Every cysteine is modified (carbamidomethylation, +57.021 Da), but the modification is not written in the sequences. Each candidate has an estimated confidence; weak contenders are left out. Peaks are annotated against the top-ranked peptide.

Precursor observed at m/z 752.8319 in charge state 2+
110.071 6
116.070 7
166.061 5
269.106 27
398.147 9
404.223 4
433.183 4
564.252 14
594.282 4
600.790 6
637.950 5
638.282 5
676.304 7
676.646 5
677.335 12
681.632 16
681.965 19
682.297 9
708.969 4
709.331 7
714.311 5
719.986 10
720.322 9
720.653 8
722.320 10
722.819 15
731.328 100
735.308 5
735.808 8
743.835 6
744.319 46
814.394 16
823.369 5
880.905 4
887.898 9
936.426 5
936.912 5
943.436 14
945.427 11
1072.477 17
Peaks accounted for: 404.223 = y3, 564.252 = y4, 677.335 = y5, 814.394 = y6, 943.436 = y7, 1072.477 = y8, 600.790 = y9^2, 433.183 = b3, 744.319 = p-17^2, 110.071 = immonium H
ID: [+43.0058]-CTKEEHLCTQR
Est. probability: 0.45
Other contenders: CTK[+43.0058]EEHLCTQR - 0.35
Neutral mass: 1503.649 Da

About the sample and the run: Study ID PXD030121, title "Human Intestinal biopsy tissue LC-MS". Species sampled: Homo sapiens. Sample conditions: material: colon biopsy tissue; clinical group: severe ulcerative colitis; treatment: none (no infliximab history). Peptides were generated by digestion with trypsin. The spectra come from Orbitrap Exploris 480, and fragmentation was by HCD.